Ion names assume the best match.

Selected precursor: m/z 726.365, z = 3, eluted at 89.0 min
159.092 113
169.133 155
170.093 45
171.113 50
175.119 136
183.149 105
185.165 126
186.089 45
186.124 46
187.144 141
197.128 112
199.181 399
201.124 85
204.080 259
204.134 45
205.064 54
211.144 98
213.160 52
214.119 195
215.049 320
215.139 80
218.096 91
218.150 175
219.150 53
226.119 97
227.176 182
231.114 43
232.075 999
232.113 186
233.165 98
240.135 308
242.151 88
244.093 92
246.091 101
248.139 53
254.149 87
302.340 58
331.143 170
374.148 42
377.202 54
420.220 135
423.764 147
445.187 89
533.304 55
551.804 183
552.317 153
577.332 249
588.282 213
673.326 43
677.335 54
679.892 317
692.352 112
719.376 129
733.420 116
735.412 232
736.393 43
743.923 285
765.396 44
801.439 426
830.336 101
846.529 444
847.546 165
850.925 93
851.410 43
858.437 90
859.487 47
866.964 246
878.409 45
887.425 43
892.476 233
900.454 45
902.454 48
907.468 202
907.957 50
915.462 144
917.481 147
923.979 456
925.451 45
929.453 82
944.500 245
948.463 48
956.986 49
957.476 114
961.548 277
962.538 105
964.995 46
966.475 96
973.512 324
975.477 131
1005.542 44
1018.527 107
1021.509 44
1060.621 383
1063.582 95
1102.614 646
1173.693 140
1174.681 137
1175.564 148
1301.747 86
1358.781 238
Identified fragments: [(171.113, "internal VA"), (185.165, "internal IV-CO"), (186.089, "internal QG"), (186.124, "internal VN-CO"), (201.124, "y2-NH3"), (204.080, "a2"), (213.160, "internal IV"), (214.119, "internal VN"), (218.096, "internal NM-CO"), (218.150, "y2"), (232.075, "b2"), (242.151, "internal GAI"), (244.093, "internal DQ"), (246.091, "internal NM"), (331.143, "b3"), (374.148, "internal C[Carbamidomethyl]VN"), (423.764, "y7++"), (445.187, "b4"), (577.332, "y5"), (679.892, "y13++"), (735.412, "y14-NH3++"), (743.923, "y14++"), (801.439, "y15++"), (846.529, "y7"), (858.437, "y16-NH3++"), (866.964, "y16++"), (915.462, "y17-NH3++"), (923.979, "y17++"), (961.548, "y8"), (964.995, "y18-NH3++"), (973.512, "y18++"), (1060.621, "y9"), (1173.693, "y10"), (1301.747, "y12"), (1358.781, "y13")]
Likeliest peptide: AC[Carbamidomethyl]VNMDQGGAIVDLRPYVAK (prob. 99%)
Calculated monoisotopic mass: 2176.0769 Da; Intensity explained: 48%; Cleavages seen: 13 of 19; Neutral mass: 2176.073 Da; Order not fixed by the main ion series: A1-C2, G9-A10, L14-R15, P16-V18, A19-K20

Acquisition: For digestion, trypsin was used.